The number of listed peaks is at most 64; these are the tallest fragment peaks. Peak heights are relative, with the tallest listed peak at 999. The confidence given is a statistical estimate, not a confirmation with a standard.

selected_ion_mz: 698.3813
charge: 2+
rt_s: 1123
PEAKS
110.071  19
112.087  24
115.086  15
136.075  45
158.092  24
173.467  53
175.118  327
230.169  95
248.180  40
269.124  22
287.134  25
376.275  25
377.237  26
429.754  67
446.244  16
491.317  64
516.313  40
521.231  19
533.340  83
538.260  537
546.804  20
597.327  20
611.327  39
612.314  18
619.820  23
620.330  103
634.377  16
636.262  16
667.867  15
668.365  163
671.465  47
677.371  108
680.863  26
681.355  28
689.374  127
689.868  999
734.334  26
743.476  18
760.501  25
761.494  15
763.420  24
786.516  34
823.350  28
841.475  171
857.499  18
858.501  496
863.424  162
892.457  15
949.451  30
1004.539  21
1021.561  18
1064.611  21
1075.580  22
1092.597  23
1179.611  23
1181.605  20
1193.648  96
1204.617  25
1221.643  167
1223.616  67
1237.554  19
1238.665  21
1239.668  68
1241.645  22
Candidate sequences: {"(+229.16)-FRPLDYAER": "almost certain, 99%"}
Formula: C61[13C]4H99N16[15N]O17 | Error: -2.1 ppm | Matched intensity: 75% | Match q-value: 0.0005 | Protein: 60S ribosomal protein L2-like protein (CTHT_0023090, G0S4P8) | Measured neutral mass: 1394.748 Da | Order not fixed by the main ion series: P3-L4
Identified fragments:
175.118 → y_1
538.260 → y_4
863.424 → y_7
377.237 → b_1
533.340 → b_2
743.476 → b_4
858.501 → b_5
429.754 → b_5(2+)
1021.561 → b_6
1092.597 → b_7
546.804 → b_7(2+)
1221.643 → b_8
611.327 → b_8(2+)
158.092 → y_1-17
287.134 → y_2-17
521.231 → y_4-17
636.262 → y_5-17
516.313 → b_2-17
841.475 → b_5-17
1004.539 → b_6-17
1075.580 → b_7-17
1204.617 → b_8-17
1064.611 → a_7
1193.648 → a_8
689.374 → precursor-18(2+)
689.868 → precursor-17(2+)
112.087 → imm(R-17)
136.075 → imm(Y)
230.169 → cleaved tag

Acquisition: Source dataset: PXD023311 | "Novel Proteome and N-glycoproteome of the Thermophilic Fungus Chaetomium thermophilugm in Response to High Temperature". Sampled organism(s): Thermochaetoides thermophila. The sample: strain: CGMCC 3.17990; material: mycelium; medium: CCM medium; time: 3 days growth; temperature: 30, 50 and 55 °C mixed in one TMT set; fraction: 11. The digesting enzyme was trypsin. The peptide ions were fragmented by HCD; the mass spectrometer was Q Exactive Plus.